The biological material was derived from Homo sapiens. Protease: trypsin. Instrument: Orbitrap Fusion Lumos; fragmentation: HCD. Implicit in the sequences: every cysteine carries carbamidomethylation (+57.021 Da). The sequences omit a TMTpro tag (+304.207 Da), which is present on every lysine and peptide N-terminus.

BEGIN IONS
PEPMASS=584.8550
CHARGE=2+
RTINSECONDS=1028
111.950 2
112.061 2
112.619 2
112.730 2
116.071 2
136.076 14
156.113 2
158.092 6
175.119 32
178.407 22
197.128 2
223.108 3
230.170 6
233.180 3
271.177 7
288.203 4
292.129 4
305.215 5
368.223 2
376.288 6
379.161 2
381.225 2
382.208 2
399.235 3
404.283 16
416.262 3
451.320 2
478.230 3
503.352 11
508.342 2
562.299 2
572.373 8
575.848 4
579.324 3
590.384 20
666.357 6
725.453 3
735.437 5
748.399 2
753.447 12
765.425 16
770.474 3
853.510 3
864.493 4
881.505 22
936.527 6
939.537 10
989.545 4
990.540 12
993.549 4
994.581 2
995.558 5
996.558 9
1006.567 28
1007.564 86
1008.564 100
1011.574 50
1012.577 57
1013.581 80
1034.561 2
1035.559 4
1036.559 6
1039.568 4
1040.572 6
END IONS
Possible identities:
1. VVSYQIR - very strong
Modifications: only the fixed ones; Calculated monoisotopic mass: 1167.6936 Da; Mass error: +1.5 ppm; Matched intensity: 29%; Protein: Probable ATP-dependent RNA helicase DHX37 (DHX37, Q8IY37); Position in protein: 328-334; Taxon: Homo sapiens; Order not shown by the fragments: none
Marked peaks:
175.119	y1
881.505	b5
590.384	b3
765.425	y6
404.283	b1
136.076	Y immonium
753.447	b4
503.352	b2
572.373	b3-H2O
271.177	y2-NH3
376.288	a1
158.092	y1-NH3
666.357	y5
305.215	cleaved tag
735.437	b4-H2O
575.848	prec-H2O++
288.203	y2
478.230	int VSYQ
853.510	a5
725.453	a4
399.235	y3-NH3
416.262	y3
579.324	y4
379.161	int SYQ
994.581	b6
562.299	y4-NH3
748.399	y6-NH3